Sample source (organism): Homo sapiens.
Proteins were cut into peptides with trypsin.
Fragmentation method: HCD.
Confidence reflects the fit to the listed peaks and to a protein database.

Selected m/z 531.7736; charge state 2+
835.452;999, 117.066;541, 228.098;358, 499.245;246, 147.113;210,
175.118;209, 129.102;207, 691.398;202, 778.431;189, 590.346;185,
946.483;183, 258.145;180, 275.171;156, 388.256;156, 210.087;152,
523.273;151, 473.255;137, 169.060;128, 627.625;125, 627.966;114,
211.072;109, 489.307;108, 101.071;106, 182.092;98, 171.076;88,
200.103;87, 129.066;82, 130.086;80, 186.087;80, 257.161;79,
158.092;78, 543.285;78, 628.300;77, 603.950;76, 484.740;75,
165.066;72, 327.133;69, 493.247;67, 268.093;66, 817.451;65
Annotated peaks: 147.11: y1 | 275.17: y2 | 388.26: y3 | 489.31: y4 | 590.35: y5 | 691.40: y6 | 778.43: y7 | 835.45: y8 | 228.10: b2 | 129.10: y1-H2O | 130.09: y1-NH3 | 257.16: y2-H2O | 258.15: y2-NH3 | 946.48: y9-NH3 | 473.26: y9-H2O 2+ | 210.09: b2-H2O | 211.07: b2-NH3 | 268.09: b3-NH3 | 200.10: a2 | 158.09: int. QG-CO | 186.09: int. QG | 101.07: immonium Q
Top hit: (+42.01)-GQGSTTTLQK, probability 0.99
Calculated mass: 1061.5353 Da; Cleavages seen: 8 of 9; Organism: Homo sapiens; Measured neutral mass: 1061.533 Da; Order taken from the database: G1-Q2